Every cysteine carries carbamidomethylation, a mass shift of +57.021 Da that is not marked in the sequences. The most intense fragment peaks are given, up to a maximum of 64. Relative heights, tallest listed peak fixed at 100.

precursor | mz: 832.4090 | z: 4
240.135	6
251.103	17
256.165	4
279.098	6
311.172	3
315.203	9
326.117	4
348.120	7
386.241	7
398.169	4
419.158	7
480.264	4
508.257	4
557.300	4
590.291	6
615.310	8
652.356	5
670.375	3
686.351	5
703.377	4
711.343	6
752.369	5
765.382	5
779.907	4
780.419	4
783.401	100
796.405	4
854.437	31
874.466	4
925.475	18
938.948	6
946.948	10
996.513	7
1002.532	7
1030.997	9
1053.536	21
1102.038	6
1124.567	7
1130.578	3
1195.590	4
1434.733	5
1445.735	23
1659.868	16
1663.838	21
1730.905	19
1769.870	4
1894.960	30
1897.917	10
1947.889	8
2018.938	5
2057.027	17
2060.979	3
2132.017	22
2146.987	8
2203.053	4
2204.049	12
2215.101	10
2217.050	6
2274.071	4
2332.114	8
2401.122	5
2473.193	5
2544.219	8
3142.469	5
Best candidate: unidentified

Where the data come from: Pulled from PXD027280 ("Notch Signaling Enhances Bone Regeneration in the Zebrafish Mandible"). The specimen is from Danio rerio. Homogenized mandible tissue protein (200 µg) digested by FASP with LysC and trypsin, C18 desalted; nanoUPLC 180 min reversed-phase gradient on Q Exactive HF, positive ESI, Top15 data-dependent HCD. Sample conditions: material: regenerating mandible tissue. Proteins were proteolysed with trypsin. MS/MS acquired on Q Exactive HF. Multiply charged fragments may be listed at their singly charged m/z, since the data were charge-deconvoluted.